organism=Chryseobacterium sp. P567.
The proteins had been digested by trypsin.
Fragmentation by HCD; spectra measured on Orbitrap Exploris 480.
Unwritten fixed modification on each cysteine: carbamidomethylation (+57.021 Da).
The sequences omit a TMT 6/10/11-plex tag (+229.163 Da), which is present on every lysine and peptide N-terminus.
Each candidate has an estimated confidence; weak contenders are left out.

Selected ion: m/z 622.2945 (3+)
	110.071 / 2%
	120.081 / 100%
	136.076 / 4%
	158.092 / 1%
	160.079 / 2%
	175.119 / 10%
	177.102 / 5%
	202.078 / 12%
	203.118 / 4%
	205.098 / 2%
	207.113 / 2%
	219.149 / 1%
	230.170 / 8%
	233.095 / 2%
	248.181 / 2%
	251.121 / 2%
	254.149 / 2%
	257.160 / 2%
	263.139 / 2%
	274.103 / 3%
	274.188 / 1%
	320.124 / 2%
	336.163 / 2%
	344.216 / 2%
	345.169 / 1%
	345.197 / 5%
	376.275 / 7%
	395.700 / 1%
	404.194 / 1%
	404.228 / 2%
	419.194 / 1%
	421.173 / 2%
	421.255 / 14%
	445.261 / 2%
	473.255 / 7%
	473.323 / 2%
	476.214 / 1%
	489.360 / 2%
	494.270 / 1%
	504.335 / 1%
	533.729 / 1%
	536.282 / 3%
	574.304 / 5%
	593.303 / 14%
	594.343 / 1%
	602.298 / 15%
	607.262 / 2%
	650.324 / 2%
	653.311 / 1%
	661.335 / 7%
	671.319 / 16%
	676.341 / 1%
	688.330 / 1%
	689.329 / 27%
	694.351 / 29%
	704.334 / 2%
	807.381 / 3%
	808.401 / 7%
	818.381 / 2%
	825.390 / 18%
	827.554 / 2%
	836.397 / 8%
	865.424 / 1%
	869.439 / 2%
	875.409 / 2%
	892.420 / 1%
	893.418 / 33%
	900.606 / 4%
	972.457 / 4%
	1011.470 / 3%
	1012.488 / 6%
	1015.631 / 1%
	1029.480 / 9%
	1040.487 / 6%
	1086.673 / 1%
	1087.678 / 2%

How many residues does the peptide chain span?
Length: 15 residues.

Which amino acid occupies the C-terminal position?
Arginine, written R.

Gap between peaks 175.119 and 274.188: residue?
A gap of 99.069 fits valine (V), residue mass 99.068.

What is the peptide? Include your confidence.
1. GGEESFGFMTGDFVR (very strong, 99%)

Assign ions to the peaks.
y1 at 175.119, y2 at 274.188, y3 at 421.255, y4 at 536.282, y5 at 593.303, y6 at 694.351, y7 at 825.390, y8 at 972.457, y9 at 1029.480, b2 at 344.216, b3 at 473.255, b4 at 602.298, b5 at 689.329, b6 at 836.397, b7 at 893.418, b8 at 1040.487, y1-NH3 at 158.092, y2-NH3 at 257.160, y3-NH3 at 404.228, y6-H2O at 676.341, y7-H2O at 807.381, y7-H2O(2+) at 404.194, y9-H2O at 1011.470, b5-H2O at 671.319, b6-H2O at 818.381, b7-H2O at 875.409, a3 at 445.261, a4 at 574.304, a5 at 661.335, a6 at 808.401, a7 at 865.424, a8 at 1012.488, int. FG-CO at 177.102, int. FG at 205.098, int. MT at 233.095, int. TGD at 274.103, int. GDF at 320.124, int. GDFV at 419.194, int. ESFG at 421.173, immonium F at 120.081, intact tag at 230.170

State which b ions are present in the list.
b2, b3, b4, b5, b6, b7 and b8.

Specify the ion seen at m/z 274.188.
m/z 274.188 corresponds to y2, i.e. the last 2 residues (VR), charge 1+.

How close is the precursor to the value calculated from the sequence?
m/z calculated: 622.2961. Resulting error: -2.6 ppm.

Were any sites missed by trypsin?
No missed cleavages.